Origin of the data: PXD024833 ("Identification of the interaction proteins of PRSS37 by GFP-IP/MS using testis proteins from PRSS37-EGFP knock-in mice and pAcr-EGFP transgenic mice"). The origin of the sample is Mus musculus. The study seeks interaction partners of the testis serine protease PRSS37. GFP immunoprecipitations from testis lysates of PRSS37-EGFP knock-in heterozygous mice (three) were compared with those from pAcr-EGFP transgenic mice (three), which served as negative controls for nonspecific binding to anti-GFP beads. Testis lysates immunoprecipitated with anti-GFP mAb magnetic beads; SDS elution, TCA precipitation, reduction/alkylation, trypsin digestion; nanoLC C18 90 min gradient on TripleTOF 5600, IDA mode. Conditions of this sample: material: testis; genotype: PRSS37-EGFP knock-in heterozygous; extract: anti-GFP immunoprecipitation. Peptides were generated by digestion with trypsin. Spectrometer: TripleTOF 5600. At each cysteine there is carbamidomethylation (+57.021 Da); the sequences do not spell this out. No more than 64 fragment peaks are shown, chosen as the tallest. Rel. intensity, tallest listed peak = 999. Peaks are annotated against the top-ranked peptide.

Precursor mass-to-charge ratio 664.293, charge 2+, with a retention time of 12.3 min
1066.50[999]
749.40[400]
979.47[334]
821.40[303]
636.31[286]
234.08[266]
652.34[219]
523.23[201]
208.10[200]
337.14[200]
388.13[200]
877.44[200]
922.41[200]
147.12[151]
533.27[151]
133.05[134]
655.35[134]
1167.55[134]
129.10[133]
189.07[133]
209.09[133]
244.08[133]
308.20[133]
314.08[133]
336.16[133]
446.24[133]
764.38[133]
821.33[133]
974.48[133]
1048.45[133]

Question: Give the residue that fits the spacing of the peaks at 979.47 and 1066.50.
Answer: Gap: 87.03 | Match: serine (S) | Residue mass: 87.03

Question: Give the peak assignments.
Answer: 523.23 [y4]; 636.31 [y5 +I]; 764.38 [y6 +Q]; 821.40 [y7 +G]; 979.47 [y9 +GT]; 1066.50 [y10 +S]; 1167.55 [y11 +T]; 244.08 [b2-H2O]; 388.13 [b4-H2O]

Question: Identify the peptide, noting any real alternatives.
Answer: CTSGTGQISTCR
Confidence in the match: 99%

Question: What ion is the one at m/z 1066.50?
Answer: m/z 1066.50 is assigned as y10, that is, the last 10 residues (SGTGQISTCR), charge 1+.

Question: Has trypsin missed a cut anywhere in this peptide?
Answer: Count: 0.

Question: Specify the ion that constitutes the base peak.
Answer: It is y10 at m/z 1066.50: the last 10 residues (SGTGQISTCR), charge 1+.

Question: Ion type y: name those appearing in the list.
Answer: y4, y5, y6, y7, y9, y10 and y11.